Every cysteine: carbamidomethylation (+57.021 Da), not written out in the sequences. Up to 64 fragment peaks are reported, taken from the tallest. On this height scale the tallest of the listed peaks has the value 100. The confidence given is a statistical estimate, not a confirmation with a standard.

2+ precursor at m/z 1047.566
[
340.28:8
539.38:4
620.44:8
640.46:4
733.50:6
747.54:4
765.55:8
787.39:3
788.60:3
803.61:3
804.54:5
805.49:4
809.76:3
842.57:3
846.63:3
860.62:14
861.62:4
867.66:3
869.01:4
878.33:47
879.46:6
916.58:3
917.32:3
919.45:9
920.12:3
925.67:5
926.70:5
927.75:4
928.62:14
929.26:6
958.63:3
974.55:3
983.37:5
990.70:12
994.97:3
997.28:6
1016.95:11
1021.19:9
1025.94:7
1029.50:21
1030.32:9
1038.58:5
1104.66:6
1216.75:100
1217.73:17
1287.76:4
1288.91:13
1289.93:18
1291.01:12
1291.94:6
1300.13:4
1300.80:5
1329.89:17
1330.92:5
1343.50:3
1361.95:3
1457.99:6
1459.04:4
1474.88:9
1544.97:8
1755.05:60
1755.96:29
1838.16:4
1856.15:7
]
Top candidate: THTPLSQLPEGSIIGTSSLR, probability 0.99
Modified residues: none
Elemental formula: C90H152N26O31
Explained intensity: 64%
Backbone bonds with an ion: 10 of 19
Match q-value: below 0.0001
From protein: Porphobilinogen deaminase (hemC, A6QHK4)
Position in protein: 110-129
Species: Staphylococcus aureus
Measured neutral mass: 2093.117 Da
Ion assignments:
[
340.28:8 <b3>
539.38:4 <unassigned>
620.44:8 <y6>
640.46:4 <unassigned>
733.50:6 <y7>
747.54:4 <b7-H2O>
765.55:8 <b7>
787.39:3 <unassigned>
788.60:3 <unassigned>
803.61:3 <unassigned>
804.54:5 <unassigned>
805.49:4 <unassigned>
809.76:3 <unassigned>
842.57:3 <unassigned>
846.63:3 <y8>
860.62:14 <b8-H2O>
861.62:4 <unassigned>
867.66:3 <unassigned>
869.01:4 <unassigned>
878.33:47 <y17²⁺>
879.46:6 <unassigned>
916.58:3 <y9-NH3>
917.32:3 <unassigned>
919.45:9 <unassigned>
920.12:3 <unassigned>
925.67:5 <unassigned>
926.70:5 <unassigned>
927.75:4 <unassigned>
928.62:14 <y18²⁺>
929.26:6 <unassigned>
958.63:3 <b9-NH3>
974.55:3 <unassigned>
983.37:5 <unassigned>
990.70:12 <y10>
994.97:3 <unassigned>
997.28:6 <y19²⁺>
1016.95:11 <unassigned>
1021.19:9 <unassigned>
1025.94:7 <unassigned>
1029.50:21 <unassigned>
1030.32:9 <unassigned>
1038.58:5 <precursor-H2O²⁺>
1104.66:6 <b10>
1216.75:100 <y12>
1217.73:17 <y12 isotope>
1287.76:4 <unassigned>
1288.91:13 <unassigned>
1289.93:18 <unassigned>
1291.01:12 <unassigned>
1291.94:6 <unassigned>
1300.13:4 <unassigned>
1300.80:5 <unassigned>
1329.89:17 <y13>
1330.92:5 <y13 isotope>
1343.50:3 <unassigned>
1361.95:3 <b13>
1457.99:6 <unassigned>
1459.04:4 <unassigned>
1474.88:9 <b14>
1544.97:8 <y15>
1755.05:60 <y17>
1755.96:29 <y17 isotope>
1838.16:4 <y18-H2O>
1856.15:7 <y18>
]

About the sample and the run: organism=Staphylococcus aureus subsp. aureus str. Newman. Proteolytic enzyme: trypsin. Fragmentation: CID. Expect fragment mass errors of up to 0.5 m/z.